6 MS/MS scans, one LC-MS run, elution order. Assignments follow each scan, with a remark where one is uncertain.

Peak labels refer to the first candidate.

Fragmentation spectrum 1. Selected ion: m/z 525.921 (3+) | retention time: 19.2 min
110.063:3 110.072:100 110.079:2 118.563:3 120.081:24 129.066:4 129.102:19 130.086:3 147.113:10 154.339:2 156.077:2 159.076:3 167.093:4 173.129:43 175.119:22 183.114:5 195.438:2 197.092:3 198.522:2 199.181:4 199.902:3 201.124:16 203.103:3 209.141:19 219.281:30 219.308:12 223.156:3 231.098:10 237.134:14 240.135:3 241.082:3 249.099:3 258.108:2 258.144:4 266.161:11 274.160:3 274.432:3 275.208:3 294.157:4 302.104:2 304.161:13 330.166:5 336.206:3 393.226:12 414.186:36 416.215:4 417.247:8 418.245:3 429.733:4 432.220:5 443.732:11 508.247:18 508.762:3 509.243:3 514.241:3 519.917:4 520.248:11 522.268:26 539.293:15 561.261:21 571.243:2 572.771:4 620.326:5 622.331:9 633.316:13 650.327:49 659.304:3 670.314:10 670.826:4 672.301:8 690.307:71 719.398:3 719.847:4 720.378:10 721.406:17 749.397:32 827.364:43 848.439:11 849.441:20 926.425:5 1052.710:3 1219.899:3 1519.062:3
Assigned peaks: y1 +R 175.119 | y2 +E 304.161 | y3 +Q 432.220 | y4 +E 561.261 | y5 +E 690.307 | y6 +H 827.364 | y6^2 414.186 | y7 +V 926.425 | y10^2 +VE(+57.02)Q 670.314 | y11^2 +V 719.847 | b2 +HV 237.134 | b3 +V 336.206 | b4 +E(+57.02) 522.268 | b5 +Q 650.327 | b6 +V 749.397 | b7^2 +H 443.732 | b8^2 +E 508.247 | b9^2 +E 572.771 | y5-18 672.301 | a2 209.141 | a5 622.331 | parent-18^3 519.917 | parent-17^3 520.248 | int EQ 258.108 | imm H 110.072
Hits:
1. HVVE(+57.02)QVHEEQER (70%)

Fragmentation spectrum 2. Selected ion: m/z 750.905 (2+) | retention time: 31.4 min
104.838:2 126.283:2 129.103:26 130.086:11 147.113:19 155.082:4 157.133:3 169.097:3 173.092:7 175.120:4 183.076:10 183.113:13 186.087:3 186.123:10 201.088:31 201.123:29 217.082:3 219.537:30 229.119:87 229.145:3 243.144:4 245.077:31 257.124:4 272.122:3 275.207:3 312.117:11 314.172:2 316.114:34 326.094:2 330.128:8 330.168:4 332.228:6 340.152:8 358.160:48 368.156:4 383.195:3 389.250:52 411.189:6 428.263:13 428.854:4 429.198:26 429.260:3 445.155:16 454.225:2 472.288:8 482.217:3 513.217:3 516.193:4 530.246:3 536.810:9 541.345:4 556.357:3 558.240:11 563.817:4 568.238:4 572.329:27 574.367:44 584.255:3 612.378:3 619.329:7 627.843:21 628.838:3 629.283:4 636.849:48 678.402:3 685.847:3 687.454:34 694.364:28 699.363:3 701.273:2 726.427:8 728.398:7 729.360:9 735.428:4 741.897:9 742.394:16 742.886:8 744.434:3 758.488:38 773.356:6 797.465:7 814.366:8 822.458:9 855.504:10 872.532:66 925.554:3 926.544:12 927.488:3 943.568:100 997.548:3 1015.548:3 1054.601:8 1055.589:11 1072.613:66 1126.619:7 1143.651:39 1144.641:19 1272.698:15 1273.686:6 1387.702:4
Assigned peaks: y1 +K 147.113 | y2 +K 275.207 | y3 +G 332.228 | y4 +G 389.250 | y5 +K(+57.02) 574.367 | y6 +L 687.454 | y7 +A 758.488 | y8 +N 872.532 | y9 +A 943.568 | y9^2 472.288 | y10 +E 1072.613 | y10^2 536.810 | y11 +A 1143.651 | y11^2 572.329 | y12 +E 1272.698 | y12^2 636.849 | y13^2 +D 694.364 | b2 +LD 229.119 | b3 +E 358.160 | b4 +A 429.198 | b5 +E 558.240 | b6 +A 629.283 | b8 +NA 814.366 | y1-18 129.103 | y1-17 130.086 | y8-17 855.504 | y9-17 926.544 | y10-18 1054.601 | y10-17 1055.589 | y11-17 1126.619 | y11-17^2 563.817 | y12-18^2 627.843 | y13-17^2 685.847 | b3-18 340.152 | b4-18 411.189 | a2 201.123 | a3 330.168 | a5 530.246 | parent-18^2 741.897 | parent-17^2 742.394 | int EA-28 173.092 | int EA-18 183.076 | int AN 186.087 | int GK 186.123 | int EA 201.088 | int DE-28 217.082 | int K(+57.02)G 243.144 | int DE 245.077 | int ANA 257.124 | int AEA 272.122 | int EAE-18 312.117 | int DEA 316.114 | int EAE 330.128 | int K(+57.02)GGK 428.263 | int DEAE 445.155
Hits:
1. LDEAEANALK(+57.02)GGKK (75%)

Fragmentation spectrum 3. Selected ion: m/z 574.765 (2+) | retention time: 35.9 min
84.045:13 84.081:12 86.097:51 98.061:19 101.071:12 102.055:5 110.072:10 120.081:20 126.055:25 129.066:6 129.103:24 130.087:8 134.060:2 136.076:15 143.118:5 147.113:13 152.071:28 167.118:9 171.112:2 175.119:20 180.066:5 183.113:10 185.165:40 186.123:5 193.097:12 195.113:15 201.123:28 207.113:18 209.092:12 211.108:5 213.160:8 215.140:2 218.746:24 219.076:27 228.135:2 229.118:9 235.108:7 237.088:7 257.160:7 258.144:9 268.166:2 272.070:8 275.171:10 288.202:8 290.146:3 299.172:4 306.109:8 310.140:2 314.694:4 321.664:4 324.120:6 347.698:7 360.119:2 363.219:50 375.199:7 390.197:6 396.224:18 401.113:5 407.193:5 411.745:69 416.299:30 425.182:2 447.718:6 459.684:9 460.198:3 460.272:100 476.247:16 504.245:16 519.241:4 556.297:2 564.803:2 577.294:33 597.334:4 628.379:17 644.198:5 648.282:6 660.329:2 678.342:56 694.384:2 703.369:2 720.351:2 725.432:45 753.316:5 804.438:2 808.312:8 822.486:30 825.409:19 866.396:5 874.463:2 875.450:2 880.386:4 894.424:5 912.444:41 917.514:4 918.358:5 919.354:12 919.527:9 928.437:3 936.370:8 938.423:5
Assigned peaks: y1 +K 147.113 | y2 +Q 275.171 | y3 +D 390.197 | y4 +E 519.241 | y5 +E 648.282 | y6 +C(+57.02) 808.312 | y7 +Q 936.370 | b2 +LV 213.160 | y1-18 129.103 | y1-17 130.087 | y2-18 257.160 | y2-17 258.144 | y7-18 918.358 | y7-18^2 459.684 | a2 185.165 | imm E-18 84.045 | imm K-17 84.081 | imm L/I 86.097 | imm Q 101.071 | imm E 102.055
Hits:
1. LVQC(+57.02)EEDQK (90%)
Peptide ends: one end was not made by the enzyme
Residues the ladder does not order: L1-V2

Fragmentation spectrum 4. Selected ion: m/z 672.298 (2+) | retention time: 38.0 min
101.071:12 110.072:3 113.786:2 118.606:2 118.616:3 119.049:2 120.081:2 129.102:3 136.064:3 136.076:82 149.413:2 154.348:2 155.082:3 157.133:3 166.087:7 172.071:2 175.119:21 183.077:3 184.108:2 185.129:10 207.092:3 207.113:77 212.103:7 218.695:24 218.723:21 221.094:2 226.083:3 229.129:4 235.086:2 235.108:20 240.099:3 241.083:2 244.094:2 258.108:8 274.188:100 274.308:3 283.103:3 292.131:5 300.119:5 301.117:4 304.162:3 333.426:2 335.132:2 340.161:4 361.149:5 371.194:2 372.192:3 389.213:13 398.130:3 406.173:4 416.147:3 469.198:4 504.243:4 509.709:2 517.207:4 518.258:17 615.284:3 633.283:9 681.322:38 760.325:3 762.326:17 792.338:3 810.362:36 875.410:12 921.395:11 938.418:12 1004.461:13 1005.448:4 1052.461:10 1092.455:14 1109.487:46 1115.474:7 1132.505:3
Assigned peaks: y1 +R 175.119 | y2 +V 274.188 | y3 +D 389.213 | y4 +E 518.258 | y5 +Y 681.322 | y6 +E 810.362 | y7 +Q 938.418 | y8 +N 1052.461 | y9 +G 1109.487 | b2 +AY 235.108 | b3 +G 292.131 | b4 +N 406.173 | y3-17 372.192 | y7-17 921.395 | y9-17 1092.455 | b5-17 517.207 | a2 207.113 | int GN 172.071 | int YG 221.094 | int QE-18 240.099 | int QE 258.108 | imm Q 101.071 | imm Y 136.076
Hits:
1. AYGNQEYEDVR (99%)
Peptide ends: one end was not made by the enzyme
Residues the ladder does not order: A1-Y2

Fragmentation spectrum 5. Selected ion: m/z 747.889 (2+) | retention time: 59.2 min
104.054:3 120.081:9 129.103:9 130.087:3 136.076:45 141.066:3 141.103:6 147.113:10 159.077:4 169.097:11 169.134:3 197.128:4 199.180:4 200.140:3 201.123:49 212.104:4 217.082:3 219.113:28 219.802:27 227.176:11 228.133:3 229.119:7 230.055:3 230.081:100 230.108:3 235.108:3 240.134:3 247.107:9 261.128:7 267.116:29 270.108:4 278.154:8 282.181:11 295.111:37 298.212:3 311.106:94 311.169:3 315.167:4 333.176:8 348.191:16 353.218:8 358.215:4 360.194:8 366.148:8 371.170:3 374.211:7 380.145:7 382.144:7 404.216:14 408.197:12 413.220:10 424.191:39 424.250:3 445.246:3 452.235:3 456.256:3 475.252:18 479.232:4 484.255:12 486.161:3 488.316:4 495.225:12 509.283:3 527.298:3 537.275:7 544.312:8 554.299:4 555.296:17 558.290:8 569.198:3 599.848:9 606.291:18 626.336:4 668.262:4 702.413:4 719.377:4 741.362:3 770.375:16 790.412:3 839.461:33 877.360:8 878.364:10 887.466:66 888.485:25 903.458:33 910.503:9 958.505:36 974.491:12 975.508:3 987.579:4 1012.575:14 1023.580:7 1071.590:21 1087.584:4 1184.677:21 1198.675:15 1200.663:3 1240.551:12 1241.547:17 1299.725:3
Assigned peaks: y1 +K 147.113 | y2 +E(+57.02) 333.176 | y3 +A 404.216 | y4 +A 475.252 | y5 +M 606.291 | y6 +I 719.377 | y6^2 360.194 | y7 +A 790.412 | y8 +P 887.466 | y9 +A 958.505 | y10 +L 1071.590 | y11 +I 1184.677 | b2 +YM(+15.99) 311.106 | b3 +I 424.191 | b4 +L 537.275 | y1-18 129.103 | y1-17 130.087 | y2-18 315.167 | y10-18^2 527.298 | b2-64 247.107 | b5-64 544.312 | a4 509.283 | int APA 240.134 | int LAP 282.181 | int ILA 298.212 | int LAPA 353.218 | int M(+15.99)IL 374.211 | int PAIM 413.220 | int M(+15.99)ILA 445.246 | int PAIMAA 555.296 | imm M 104.054 | imm Y 136.076
Hits:
1. YM(+15.99)ILAPAIMAAE(+57.02)K (90%)
Residues the ladder does not order: Y1-M2

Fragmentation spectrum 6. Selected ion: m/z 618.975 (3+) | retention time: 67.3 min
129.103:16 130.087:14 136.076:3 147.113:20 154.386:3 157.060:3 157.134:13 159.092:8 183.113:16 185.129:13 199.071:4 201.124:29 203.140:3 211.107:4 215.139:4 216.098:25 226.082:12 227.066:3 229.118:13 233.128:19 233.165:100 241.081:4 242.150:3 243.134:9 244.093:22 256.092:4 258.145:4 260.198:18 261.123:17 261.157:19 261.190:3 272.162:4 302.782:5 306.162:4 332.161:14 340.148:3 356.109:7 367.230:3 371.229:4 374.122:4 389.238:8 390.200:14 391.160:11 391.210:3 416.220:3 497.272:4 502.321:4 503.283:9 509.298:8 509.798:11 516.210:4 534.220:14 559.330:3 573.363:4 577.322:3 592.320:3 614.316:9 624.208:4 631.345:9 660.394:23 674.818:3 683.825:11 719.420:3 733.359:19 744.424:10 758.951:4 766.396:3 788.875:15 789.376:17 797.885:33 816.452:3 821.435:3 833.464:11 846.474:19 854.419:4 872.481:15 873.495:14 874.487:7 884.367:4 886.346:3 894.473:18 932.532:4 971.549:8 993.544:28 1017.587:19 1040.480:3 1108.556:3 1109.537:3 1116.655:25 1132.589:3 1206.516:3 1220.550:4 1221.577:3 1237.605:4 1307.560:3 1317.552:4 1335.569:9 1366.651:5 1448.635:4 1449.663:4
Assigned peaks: y1 +K 147.113 | y2 +L 260.198 | y3 +E 389.238 | y4 +N 503.283 | y5 +Q 631.345 | y6 +L 744.424 | y8 +GA 872.481 | y9 +V 971.549 | y10 +D(+21.98) 1108.556 | y11 +E 1237.605 | y12 +E 1366.651 | y12^2 683.825 | y13^2 +V 733.359 | y14^2 +E 797.885 | y15^2 +I 854.419 | b2 +FI 261.157 | b3 +E 390.200 | b7 884.367 | y1-18 129.103 | y1-17 130.087 | y3-18 371.229 | y5-17 614.316 | y12-18^2 674.818 | y14-18^2 788.875 | y14-17^2 789.376 | b13-17 1449.663 | a2 233.165 | int GAL 242.150
Hits:
1. FIEVEEDVGALQNELK + a sodium ion in place of a proton (+21.982 Da) (site open) (90%)

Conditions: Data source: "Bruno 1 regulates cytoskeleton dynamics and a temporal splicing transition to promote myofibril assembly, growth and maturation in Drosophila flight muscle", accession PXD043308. The biological material was derived from Drosophila melanogaster. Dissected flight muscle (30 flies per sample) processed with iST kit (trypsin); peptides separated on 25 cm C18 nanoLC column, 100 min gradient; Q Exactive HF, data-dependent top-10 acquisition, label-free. The sample: material: flight muscle. Digestion of the proteins employed trypsin. Fragmentation was carried out by HCD, with Q Exactive HF as the instrument.